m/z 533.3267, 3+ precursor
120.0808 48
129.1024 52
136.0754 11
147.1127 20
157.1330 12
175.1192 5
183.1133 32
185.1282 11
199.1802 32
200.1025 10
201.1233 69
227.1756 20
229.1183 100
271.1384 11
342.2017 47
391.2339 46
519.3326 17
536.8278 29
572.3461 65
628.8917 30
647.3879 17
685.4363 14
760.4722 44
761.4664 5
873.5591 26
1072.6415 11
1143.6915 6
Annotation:
mz,ion
147.1127,y1
391.2339,y3
519.3326,y4
647.3879,y5
760.4722,y6
873.5591,y7
1072.6415,y9
536.8278,y9++
1143.6915,y10
572.3461,y10++
628.8917,y11++
685.4363,y12++
229.1183,b2
342.2017,b3
129.1024,y1-H2O
201.1233,a2
157.1330,int LA-CO
185.1282,int LA
199.1802,int LL-CO
200.1025,int AQ
227.1756,int LL
271.1384,int AAQ
120.0808,Imm-F
Best hit: LDLLAAQLLQKPFK, near certain, 99%
Molecular formula: C76H128N18O19
Bond coverage: 10 of 13
From protein: Ribosomal RNA small subunit methyltransferase B (rsmB, Q88RR3)
Organism: Pseudomonas putida
Precursor neutral mass: 1596.958 Da
Residues the ladder does not order: L1-D2, A6-Q7, P12-F13

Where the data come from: Species: Pseudomonas putida KT2440. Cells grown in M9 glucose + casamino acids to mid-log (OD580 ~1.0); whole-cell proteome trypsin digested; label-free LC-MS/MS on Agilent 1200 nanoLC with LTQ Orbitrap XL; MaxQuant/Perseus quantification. Sample details: strain: PaW85 (KT2440 isogenic); material: whole cells; genotype: wild type; medium: M9 glucose + casamino acids; time: mid-log phase. Proteolysis was carried out with trypsin. Instrument of acquisition: LTQ Orbitrap XL.